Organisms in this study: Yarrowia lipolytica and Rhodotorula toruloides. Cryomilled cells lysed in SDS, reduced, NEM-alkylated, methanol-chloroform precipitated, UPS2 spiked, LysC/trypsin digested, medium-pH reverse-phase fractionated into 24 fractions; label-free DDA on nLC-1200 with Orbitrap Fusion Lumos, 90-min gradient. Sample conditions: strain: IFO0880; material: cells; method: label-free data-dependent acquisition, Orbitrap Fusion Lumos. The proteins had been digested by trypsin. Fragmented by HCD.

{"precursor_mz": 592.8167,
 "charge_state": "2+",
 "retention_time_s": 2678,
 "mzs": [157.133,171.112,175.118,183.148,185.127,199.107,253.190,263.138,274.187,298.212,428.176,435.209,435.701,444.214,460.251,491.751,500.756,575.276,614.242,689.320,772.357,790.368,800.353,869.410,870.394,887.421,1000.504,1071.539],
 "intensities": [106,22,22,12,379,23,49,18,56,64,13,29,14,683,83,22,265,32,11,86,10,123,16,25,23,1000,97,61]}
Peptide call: IALPTNDGEVR
Posterior probability: 0.99
Molecular formula: C50H85N15O18
Mass error: -0.7 ppm
Explained intensity: 97%
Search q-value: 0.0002
Precursor neutral mass: 1183.619 Da
Order not shown by the fragments: G8-E9
Explained peaks: y1 at 175.12, y2 at 274.19, y4 at 460.25, y5 at 575.28, y6 at 689.32, y7 at 790.37, y8 at 887.42, y8^2+ at 444.21, y9 at 1000.50, y9^2+ at 500.76, y10 at 1071.54, b2 at 185.13, b3 at 298.21, y7-H2O at 772.36, y8-H2O at 869.41, y8-NH3 at 870.39, y8-H2O^2+ at 435.21, y8-NH3^2+ at 435.70, y9-H2O^2+ at 491.75, a2 at 157.13, int(PT-CO) at 171.11, int(PT) at 199.11, int(PTND) at 428.18, int(PTNDGE) at 614.24